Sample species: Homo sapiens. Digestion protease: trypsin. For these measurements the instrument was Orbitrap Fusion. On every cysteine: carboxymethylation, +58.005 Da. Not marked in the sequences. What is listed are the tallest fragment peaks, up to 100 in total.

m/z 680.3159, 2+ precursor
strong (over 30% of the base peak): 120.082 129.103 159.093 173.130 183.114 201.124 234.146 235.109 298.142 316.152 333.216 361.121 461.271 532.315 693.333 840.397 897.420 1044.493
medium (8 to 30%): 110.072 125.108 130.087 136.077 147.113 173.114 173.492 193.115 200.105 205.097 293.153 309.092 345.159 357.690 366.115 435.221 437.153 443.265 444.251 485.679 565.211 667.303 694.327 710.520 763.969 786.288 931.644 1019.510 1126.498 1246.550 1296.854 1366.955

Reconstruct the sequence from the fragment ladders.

With m/z 680.3159 and charge 2+, the precursor has a neutral mass of 1358.617 Da.

For the y series, read from the C-terminus and start from water plus a proton (19.018):
y1 147.113: +128.095 = K
y2 234.146: +87.033 = S
y3 333.216: +99.070 = V
y4 461.271: +128.055 = Q
y5 532.315: +71.044 = A
y6 693.333: +161.018 = C(+58.01)
y7 840.397: +147.064 = F
y8 897.420: +57.023 = G
y9 1044.493: +147.073 = F
y11 1246.550: +202.057 = a gap consistent with D + S
From: last y ion; to: whole peptide (MH+); difference: 113.07 = L/I

We read the b series from the N-terminus, starting from a proton (1.007):
b2 201.124: +200.117 = a gap consistent with L/I + S, or T + V
b3 316.152: +115.028 = D
b(n) 667.303: +351.151 = residues not identified by this step
b(n) 1126.498: +459.195 = residues not identified by this step
Last b -> MH+ - H2O (whole peptide): 215.12 = a gap consistent with K + S

The complement of y 1246.550 lies 87.04 from b 201.124: S

The matched peptide is LSDFGFCAQVSK, calculated mass 1358.618 Da. The steps do not tell L from I, so the letters chosen there are not shown by the ladders.

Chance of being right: 0.99
Peaks accounted for:
imm. F	120.082
y1-H2O	129.103
y1-NH3	130.087
y1	147.113
a2	173.130
b2-H2O	183.114
internal-AQ	200.105
b2	201.124
internal-FG	205.097
y2	234.146
b3-H2O	298.142
internal-FC	309.092
b3	316.152
y3	333.216
internal-CAQ	361.121
internal-GFC	366.115
internal-GFCA	437.153
y4-H2O	443.265
y4-NH3	444.251
y4	461.271
y5	532.315
b6	667.303
y6	693.333
y7	840.397
y8	897.420
y9	1044.493
b10	1126.498
y11	1246.550